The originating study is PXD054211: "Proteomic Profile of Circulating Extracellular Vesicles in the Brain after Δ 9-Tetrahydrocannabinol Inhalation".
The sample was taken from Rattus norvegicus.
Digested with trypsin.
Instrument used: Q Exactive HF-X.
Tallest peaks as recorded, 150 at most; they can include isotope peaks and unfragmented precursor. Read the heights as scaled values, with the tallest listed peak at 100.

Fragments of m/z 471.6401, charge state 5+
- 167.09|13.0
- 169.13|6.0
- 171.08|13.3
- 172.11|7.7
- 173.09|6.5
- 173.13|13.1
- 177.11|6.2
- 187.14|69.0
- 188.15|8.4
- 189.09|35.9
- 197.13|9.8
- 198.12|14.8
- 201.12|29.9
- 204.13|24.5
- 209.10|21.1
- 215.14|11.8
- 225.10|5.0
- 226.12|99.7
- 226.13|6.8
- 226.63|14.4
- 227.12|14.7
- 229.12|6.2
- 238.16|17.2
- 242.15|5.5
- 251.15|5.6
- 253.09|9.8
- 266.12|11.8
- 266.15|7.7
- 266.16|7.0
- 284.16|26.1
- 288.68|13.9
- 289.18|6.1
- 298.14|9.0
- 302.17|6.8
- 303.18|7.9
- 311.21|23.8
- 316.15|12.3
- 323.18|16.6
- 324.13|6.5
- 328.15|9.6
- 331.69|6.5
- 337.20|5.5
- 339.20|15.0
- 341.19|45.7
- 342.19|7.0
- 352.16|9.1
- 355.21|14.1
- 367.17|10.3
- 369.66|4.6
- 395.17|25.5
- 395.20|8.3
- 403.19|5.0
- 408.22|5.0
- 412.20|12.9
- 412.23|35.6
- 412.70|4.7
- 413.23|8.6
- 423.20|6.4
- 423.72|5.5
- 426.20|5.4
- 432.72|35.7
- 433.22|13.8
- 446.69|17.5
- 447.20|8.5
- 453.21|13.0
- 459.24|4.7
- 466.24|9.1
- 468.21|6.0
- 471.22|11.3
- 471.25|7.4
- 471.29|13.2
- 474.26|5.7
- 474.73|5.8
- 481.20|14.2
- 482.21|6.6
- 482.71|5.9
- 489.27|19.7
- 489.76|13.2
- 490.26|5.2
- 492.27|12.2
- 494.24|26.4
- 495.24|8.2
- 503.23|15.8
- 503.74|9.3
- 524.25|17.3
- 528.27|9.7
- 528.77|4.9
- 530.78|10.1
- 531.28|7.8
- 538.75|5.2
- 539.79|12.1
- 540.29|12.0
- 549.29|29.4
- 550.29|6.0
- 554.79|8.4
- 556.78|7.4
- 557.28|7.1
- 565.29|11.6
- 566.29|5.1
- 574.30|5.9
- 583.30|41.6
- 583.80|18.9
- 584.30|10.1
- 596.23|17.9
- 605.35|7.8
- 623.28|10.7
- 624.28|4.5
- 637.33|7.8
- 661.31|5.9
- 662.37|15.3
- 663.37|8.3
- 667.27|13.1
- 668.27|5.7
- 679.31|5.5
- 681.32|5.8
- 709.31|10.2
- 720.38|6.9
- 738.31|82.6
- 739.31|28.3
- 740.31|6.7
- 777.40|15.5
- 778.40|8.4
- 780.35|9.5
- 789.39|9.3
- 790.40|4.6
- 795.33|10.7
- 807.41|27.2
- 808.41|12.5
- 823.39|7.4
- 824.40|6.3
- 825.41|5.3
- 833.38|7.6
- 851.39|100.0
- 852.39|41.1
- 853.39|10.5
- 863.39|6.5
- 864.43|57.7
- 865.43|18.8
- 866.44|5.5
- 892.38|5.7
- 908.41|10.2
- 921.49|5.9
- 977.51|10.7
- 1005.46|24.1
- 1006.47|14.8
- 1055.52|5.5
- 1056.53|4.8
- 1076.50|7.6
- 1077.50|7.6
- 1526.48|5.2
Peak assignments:
- 341.19: y2 +H(cam)K
- 412.23: y3 +A
- 549.29: y4 +H
- 662.37: y5 +L
- 331.69: y5²⁺
- 777.40: y6 +D
- 864.43: y7 +S
- 432.72: y7²⁺
- 977.51: y8 +L
- 489.27: y8²⁺
- 539.79: y9²⁺ +T
- 583.30: y10²⁺ +S
- 395.17: b4
- 494.24: b5 +V
- 623.28: b6 +E
- 738.31: b7 +D
- 369.66: b7²⁺
- 851.39: b8 +L
- 426.20: b8²⁺
- 474.73: b9²⁺ +P
- 1005.46: b10 +G
- 503.23: b10²⁺
- 1076.50: b11 +A
- 538.75: b11²⁺
- 789.39: b16²⁺
- 323.18: y2-H2O
- 395.20: y3-NH3
- 531.28: y4-H2O
- 423.72: y7-H2O²⁺
- 530.78: y9-H2O²⁺
- 574.30: y10-H2O²⁺
- 833.38: b8-H2O
- 367.17: a4
- 466.24: a5
- 823.39: a8
- 171.08: int(ST-H2O)
- 173.13: int(LS-CO)
- 187.14: int(TL-CO)
- 189.09: int(ST)
- 197.13: int(TL-H2O)
- 201.12: int(LS)
- 209.10: int(HA)
- 215.14: int(TL)
- 225.10: int(DH-CO)
- 226.12: int(PGA)
- 229.12: int(VE)
- 242.15: int(GAL)
- 251.15: int(LH)
- 253.09: int(DH)
- 266.12: int(AH(cam))
- 284.16: int(LST-H2O)
- 298.14: int(LSD-H2O)
- 302.17: int(LST)
- 316.15: int(LSD)
- 324.13: int(ADH)
- 339.20: int(LPGA)
- 352.16: int(DHV)
- 423.20: int(ADHV)
- 453.21: int(SDLH)
- 481.20: int(DHVE)
- 188.15: int(TL-CO) isotope
- 227.12: int(PGA) isotope
- 342.19: y2 isotope
- 413.23: y3 isotope
- 433.22: y7²⁺ isotope
- 482.21: int(DHVE) isotope
- 489.76: y8²⁺ isotope
- 490.26: y8²⁺ 2nd isotope
- 495.24: b5 isotope
- 503.74: b10²⁺ isotope
- 540.29: y9²⁺ isotope
- 550.29: y4 isotope
- 583.80: y10²⁺ isotope
- 584.30: y10²⁺ 2nd isotope
- 624.28: b6 isotope
- 663.37: y5 isotope
- 739.31: b7 isotope
- 740.31: b7 2nd isotope
- 778.40: y6 isotope
- 852.39: b8 isotope
- 853.39: b8 2nd isotope
- 865.43: y7 isotope
- 866.44: y7 2nd isotope
- 1006.47: b10 isotope
- 1077.50: b11 isotope
Putative IDs: {"AADHVEDLPGALSTLSDLHAH(cam)K": "45%", "AADHVEDLPGALSTLSDLHAHK(cam)": "20%"}